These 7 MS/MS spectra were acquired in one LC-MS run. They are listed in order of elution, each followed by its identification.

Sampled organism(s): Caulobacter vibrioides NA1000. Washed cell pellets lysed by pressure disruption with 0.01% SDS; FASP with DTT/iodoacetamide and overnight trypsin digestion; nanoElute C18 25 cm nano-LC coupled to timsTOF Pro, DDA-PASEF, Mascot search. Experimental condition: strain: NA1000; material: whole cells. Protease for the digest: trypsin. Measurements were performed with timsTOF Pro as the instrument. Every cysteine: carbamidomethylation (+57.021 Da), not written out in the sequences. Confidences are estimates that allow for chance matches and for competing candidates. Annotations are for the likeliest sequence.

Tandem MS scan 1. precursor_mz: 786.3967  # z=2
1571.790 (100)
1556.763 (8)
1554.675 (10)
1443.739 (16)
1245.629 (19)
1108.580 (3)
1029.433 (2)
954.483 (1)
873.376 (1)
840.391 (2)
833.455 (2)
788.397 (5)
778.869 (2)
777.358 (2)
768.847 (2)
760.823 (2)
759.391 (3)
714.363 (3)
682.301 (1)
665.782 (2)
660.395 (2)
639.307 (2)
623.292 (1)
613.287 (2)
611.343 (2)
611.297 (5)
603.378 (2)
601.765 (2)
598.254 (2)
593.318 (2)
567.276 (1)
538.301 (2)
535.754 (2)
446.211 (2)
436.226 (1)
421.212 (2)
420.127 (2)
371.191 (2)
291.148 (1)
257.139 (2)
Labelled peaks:
  833.46 y7
  1108.58 y9 +FQ
  1245.63 y10 +H
  1443.74 y12 +PT
  611.30 b6
  1571.79 precursor
First choice: GAPTHFQSSDQIKR (90%)
Modifications: none | Chemical formula: C67H106N22O22 | Calculated mass: 1570.7852 Da | Mass error: -4.0 ppm

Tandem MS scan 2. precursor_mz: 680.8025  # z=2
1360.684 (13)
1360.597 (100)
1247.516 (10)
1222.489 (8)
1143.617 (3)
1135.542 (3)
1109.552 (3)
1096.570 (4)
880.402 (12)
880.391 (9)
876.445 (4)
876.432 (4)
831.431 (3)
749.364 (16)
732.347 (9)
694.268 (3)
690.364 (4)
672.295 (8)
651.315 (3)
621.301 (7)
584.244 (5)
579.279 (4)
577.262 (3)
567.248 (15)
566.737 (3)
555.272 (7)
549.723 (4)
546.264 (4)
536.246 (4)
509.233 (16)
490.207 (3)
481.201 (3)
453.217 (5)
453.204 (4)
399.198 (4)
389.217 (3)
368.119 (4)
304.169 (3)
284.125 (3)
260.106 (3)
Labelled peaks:
  389.22 y3 +VDR
  621.30 y5 +TM
  749.36 y6 +Q
  880.40 y7 +M
  509.23 y8++ +H
  566.74 y9++ +D
  1247.52 y10 +D
  481.20 b4
  732.35 y6-NH3
  672.30 precursor-NH3++
  1360.60 precursor
  368.12 DDH internal
First choice: LDDHMQTMVDR (99%)
Modifications: none | Chemical formula: C54H89N17O20S2 | Calculated mass: 1359.5911 Da | Mass error: -0.5 ppm

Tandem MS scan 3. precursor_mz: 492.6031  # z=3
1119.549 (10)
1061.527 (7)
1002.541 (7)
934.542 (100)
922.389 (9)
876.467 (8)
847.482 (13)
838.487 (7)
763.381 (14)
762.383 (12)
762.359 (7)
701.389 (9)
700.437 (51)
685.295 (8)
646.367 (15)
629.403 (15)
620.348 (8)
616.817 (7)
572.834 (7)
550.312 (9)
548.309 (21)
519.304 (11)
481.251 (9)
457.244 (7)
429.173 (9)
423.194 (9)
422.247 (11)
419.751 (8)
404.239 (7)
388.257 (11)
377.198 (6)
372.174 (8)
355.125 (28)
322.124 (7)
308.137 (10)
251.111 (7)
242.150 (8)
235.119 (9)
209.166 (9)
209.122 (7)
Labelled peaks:
  388.26 y4
  629.40 y7 +AGL
  700.44 y8 +A
  934.54 y10 +PH
  429.17 b4
  572.83 y12-NH3++
  242.15 AGL internal
First choice: GQENIPHAAGLVAAK (90%)
Modifications: none | Chemical formula: C64H106N20O20 | Calculated mass: 1474.7892 Da | Mass error: -1.2 ppm

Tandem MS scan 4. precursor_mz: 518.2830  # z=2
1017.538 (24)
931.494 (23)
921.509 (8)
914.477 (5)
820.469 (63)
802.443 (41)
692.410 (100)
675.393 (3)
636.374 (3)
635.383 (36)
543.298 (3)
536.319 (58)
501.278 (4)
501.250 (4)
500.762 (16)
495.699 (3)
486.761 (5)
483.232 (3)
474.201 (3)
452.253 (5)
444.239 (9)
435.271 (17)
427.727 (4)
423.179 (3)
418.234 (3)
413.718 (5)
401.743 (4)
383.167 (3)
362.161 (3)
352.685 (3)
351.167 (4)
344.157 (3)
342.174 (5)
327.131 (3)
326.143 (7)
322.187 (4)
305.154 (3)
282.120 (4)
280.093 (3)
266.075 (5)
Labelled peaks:
  322.19 y2 +FR
  435.27 y3 +I
  536.32 y4 +T
  635.38 y5 +V
  692.41 y6 +G
  820.47 y7 +Q
  921.51 y8 +T
  344.16 b3 +NTQ
  675.39 y6-NH3
  802.44 y7-H2O
  452.25 y8-H2O++
  326.14 b3-H2O
  327.13 b3-NH3
  383.17 b4-H2O
First choice: NTQGVTIFR (99%)
Modifications: none | Chemical formula: C45H74N14O14 | Calculated mass: 1034.5509 Da | Mass error: +0.5 ppm

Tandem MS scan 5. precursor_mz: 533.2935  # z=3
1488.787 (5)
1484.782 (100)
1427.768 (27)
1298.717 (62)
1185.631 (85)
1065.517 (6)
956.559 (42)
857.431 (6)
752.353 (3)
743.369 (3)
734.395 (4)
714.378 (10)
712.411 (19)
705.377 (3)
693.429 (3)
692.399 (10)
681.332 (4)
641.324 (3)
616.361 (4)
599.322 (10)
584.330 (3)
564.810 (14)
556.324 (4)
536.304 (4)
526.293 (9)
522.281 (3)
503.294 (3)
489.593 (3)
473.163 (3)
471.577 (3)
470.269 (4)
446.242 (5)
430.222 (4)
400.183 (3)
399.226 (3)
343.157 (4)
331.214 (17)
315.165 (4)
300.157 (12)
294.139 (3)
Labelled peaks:
  331.21 y2 +RR
  446.24 y3 +D
  616.36 y5 +AV
  956.56 y9
  536.30 y10++ +D
  564.81 y11++ +G
  1185.63 y12 +G
  1298.72 y13 +L
  1427.77 y14 +E
  714.38 y14++
  1484.78 y15 +G
  300.16 b3 +IGE
  470.27 b5 +LG
  599.32 y5-NH3
  712.41 y6-NH3
  705.38 y14-H2O++
  734.40 y15-NH3++
  681.33 b8-H2O
  399.23 IAVD internal
First choice: IGELGGDGGLIAVDRR (99%)
Modifications: none | Chemical formula: C67H116N22O23 | Calculated mass: 1596.8584 Da | Mass error: +0.2 ppm

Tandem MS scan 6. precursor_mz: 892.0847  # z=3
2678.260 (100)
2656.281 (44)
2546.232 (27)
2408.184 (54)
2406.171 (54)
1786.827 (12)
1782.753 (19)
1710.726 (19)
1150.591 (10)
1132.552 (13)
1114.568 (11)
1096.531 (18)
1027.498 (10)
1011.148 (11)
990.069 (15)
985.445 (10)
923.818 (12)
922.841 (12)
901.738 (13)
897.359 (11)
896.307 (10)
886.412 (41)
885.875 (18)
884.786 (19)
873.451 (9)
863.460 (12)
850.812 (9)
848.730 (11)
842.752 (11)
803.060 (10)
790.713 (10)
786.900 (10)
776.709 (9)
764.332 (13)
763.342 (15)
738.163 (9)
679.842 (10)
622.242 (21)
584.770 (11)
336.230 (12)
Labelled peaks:
  863.46 y7
  786.90 y15++
  2406.17 y22
  622.24 b5
  763.34 b14++
  1710.73 b16 +NA
  1132.55 y10-NH3
  886.41 precursor-NH3+++
First choice: MHTDHAFYVGGTHANATFLGELER (90%)
Modifications: none | Chemical formula: C118H172N34O36S | Calculated mass: 2673.2394 Da | Mass error: -2.7 ppm

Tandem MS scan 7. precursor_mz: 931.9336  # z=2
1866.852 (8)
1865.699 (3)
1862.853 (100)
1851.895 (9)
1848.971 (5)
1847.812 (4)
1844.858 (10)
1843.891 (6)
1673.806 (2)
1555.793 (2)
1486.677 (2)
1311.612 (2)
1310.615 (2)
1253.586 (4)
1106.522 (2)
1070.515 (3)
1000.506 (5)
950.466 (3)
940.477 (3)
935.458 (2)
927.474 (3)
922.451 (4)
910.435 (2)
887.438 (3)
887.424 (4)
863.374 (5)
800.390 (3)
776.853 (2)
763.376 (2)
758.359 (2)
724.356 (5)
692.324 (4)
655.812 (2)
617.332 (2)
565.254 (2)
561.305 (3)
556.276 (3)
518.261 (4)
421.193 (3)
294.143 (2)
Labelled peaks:
  421.19 y3 +MDR
  863.37 y7
  776.85 y12++
  758.36 b6
  1000.51 b8 +EI
  294.14 b3-NH3
  1310.62 b11-NH3
  655.81 b11-NH3++
  1862.85 precursor
  1311.61 b11-NH3 iso1
First choice: NPVYHFEIPVMDMDR (90%)
Modifications: none | Chemical formula: C83H123N21O24S2 | Calculated mass: 1861.8491 Da | Mass error: +1.9 ppm